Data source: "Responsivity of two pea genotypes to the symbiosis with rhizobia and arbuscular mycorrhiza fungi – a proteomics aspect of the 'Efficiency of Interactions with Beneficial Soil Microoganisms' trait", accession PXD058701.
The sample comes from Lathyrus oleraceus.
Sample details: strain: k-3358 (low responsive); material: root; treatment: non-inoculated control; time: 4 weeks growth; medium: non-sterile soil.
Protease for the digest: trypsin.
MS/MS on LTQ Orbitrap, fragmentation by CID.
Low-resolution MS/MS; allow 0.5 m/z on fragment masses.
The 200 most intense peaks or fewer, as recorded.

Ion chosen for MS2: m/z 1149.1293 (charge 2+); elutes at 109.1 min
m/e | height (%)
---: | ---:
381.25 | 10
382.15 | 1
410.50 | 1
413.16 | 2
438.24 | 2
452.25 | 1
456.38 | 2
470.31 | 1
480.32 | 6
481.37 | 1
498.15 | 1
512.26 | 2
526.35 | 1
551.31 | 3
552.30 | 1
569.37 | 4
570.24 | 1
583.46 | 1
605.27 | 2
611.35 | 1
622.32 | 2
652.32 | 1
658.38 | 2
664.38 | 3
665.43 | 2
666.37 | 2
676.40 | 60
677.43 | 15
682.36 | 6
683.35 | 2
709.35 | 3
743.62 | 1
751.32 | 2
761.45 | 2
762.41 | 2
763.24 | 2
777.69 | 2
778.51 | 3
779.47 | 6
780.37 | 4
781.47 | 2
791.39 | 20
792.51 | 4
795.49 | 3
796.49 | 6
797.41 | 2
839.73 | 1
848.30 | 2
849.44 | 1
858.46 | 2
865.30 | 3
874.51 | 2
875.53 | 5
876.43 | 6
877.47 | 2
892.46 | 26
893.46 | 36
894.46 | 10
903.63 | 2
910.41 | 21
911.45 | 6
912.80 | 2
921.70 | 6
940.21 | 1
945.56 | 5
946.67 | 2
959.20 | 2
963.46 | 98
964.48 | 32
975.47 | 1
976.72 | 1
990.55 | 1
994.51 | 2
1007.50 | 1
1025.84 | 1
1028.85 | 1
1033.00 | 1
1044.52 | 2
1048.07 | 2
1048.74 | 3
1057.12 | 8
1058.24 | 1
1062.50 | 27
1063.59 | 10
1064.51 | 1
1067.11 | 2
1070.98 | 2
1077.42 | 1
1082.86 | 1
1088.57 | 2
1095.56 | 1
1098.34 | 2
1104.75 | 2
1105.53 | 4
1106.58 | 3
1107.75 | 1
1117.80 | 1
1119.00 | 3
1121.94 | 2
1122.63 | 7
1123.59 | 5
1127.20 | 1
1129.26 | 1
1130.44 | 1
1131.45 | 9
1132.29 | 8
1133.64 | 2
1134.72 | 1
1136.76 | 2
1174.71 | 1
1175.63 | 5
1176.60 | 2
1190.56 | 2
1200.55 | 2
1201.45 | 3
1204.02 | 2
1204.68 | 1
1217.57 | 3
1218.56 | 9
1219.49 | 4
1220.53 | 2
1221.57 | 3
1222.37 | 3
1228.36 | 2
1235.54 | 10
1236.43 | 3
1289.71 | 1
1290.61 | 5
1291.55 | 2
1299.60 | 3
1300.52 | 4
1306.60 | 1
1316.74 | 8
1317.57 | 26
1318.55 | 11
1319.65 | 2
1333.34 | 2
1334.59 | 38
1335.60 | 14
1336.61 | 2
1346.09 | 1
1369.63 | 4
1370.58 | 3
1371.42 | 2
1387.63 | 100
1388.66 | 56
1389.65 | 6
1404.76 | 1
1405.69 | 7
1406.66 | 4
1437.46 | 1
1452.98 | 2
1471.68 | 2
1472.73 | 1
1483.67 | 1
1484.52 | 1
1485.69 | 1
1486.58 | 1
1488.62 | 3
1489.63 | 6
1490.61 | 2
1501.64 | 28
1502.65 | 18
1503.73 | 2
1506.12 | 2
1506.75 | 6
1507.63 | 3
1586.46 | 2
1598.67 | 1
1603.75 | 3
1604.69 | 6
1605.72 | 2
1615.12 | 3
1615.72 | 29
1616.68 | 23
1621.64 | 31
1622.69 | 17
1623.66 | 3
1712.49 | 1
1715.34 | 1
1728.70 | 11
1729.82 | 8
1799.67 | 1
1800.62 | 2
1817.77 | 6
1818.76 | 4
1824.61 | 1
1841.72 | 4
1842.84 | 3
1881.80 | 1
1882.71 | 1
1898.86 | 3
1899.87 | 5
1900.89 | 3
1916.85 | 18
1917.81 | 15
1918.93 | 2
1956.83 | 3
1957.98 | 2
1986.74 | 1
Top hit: AIGVDLLNNPDLVATDPVVSFK 99%
PTMs: none; Elemental formula: C104H169N25O33; Precursor mass error: +5.5 ppm; Explained intensity: 79%; Cleavages seen: 14 of 21; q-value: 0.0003; Protein: chitinase (KIW84_050016, A0A9D5AE28); Position in protein: 197-218; Taxon: Pisum sativum; Order not fixed by the main ion series: A1-V4, D5-L6, P17-V18, S20-K22
Labelled peaks: 1387.63 y13; 963.46 y9; 676.40 y6; 1388.66 y13 isotope; 1334.59 b13; 893.46 b9-NH3; 964.48 y9 isotope; 1621.64 b16; 1615.72 y15; 1501.64 y14; 1062.50 y10; 892.46 y8 or b9-H2O; 1317.57 b13-NH3; 1616.68 y15 isotope; 910.41 b9; 791.39 y7; 1916.85 b19; 1502.65 y14 isotope; 1622.69 b16 isotope; 1917.81 b19 isotope; 677.43 y6 isotope; 1335.60 b13 isotope; 1318.55 b13-NH3 isotope; 1728.70 y16; 894.46 b9-NH3 isotope; 381.25 y3; 1063.59 y10 isotope; 1235.54 b12; 1218.56 b12-NH3; 1316.74 b13-H2O; 1729.82 y16 isotope; 1405.69 b14; 911.45 b9 isotope; 480.32 y4; 796.49 b8; 682.36 b7; 1817.77 b18; 1506.75 b15; 1604.69 b16-NH3; 779.47 b8-NH3; 1489.63 b15-NH3; 1899.87 b19-NH3; 1290.61 y12; 1175.63 y11; 1369.63 y13-H2O; 792.51 y7 isotope; 1105.53 b11-NH3; 1406.66 b14 isotope; 569.37 b6; 1818.76 b18 isotope; 1219.49 b12-NH3 isotope; 1898.86 b19-H2O; 1603.75 b16-H2O; 1507.63 b15 isotope; 664.38 b7-H2O; 1236.43 b12 isotope; 551.31 b6-H2O; 1217.57 b12-H2O; 1488.62 b15-H2O; 1900.89 b19-NH3 isotope; 1106.58 b11-NH3 isotope; 1956.83 y18; 683.35 b7 isotope; 1044.52 y10-H2O; 797.41 b8 isotope; 1957.98 y18 isotope; 1176.60 y11 isotope; 1291.55 y12 isotope; 1490.61 b15-NH3 isotope; 1605.72 b16-NH3 isotope; 552.30 b6-H2O isotope; 481.37 y4 isotope; 382.15 y3 isotope; 570.24 b6 isotope